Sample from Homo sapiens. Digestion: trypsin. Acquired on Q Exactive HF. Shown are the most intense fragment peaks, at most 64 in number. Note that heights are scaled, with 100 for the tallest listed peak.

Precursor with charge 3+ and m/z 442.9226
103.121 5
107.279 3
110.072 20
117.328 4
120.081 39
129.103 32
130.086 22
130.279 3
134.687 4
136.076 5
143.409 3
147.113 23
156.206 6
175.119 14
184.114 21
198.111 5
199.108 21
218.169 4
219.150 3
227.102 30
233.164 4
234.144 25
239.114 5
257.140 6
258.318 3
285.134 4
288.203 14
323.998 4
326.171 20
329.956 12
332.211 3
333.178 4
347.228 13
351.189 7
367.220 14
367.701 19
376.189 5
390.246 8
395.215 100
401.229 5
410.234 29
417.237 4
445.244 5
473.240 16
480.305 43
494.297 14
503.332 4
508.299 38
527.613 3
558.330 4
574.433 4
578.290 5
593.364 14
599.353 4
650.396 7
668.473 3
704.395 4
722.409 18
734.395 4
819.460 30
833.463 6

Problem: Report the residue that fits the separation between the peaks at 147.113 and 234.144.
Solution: The interval measures 87.031 and matches serine (S), residue mass 87.032.

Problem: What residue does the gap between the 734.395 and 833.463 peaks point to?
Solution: The separation is 99.068, consistent with valine (V) at residue mass 99.068.

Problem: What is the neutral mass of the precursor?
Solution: Evaluating 3 × (m/z − 1.00728) gives 1325.746 Da.

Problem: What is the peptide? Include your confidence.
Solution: RTHLPEVFLSK
ID confidence: confident

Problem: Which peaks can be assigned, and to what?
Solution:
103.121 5 ?
107.279 3 ?
110.072 20 imm H
117.328 4 ?
120.081 39 imm F
129.103 32 y1-18
130.086 22 y1-17
130.279 3 ?
134.687 4 ?
136.076 5 ?
143.409 3 ?
147.113 23 y1
156.206 6 ?
175.119 14 ?
184.114 21 ?
198.111 5 b3(2+)
199.108 21 internal-PE-28
218.169 4 ?
219.150 3 ?
227.102 30 internal-PE
233.164 4 ?
234.144 25 y2
239.114 5 internal-TH
257.140 6 ?
258.318 3 ?
285.134 4 ?
288.203 14 ?
323.998 4 ?
326.171 20 internal-PEV
329.956 12 ?
332.211 3 ?
333.178 4 ?
347.228 13 y3
351.189 7 ?
367.220 14 a3
367.701 19 b6(2+)
376.189 5 internal-EVF
390.246 8 ?
395.215 100 b3
401.229 5 y7-18(2+)
410.234 29 y7(2+)
417.237 4 b7(2+)
445.244 5 ?
473.240 16 internal-PEVF
480.305 43 a4
494.297 14 y4
503.332 4 ?
508.299 38 b4
527.613 3 ?
558.330 4 ?
574.433 4 ?
578.290 5 ?
593.364 14 y5
599.353 4 ?
650.396 7 ?
668.473 3 ?
704.395 4 y6-18
722.409 18 y6
734.395 4 b6
819.460 30 y7
833.463 6 b7

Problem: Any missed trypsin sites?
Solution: Total missed: 1 (after R1).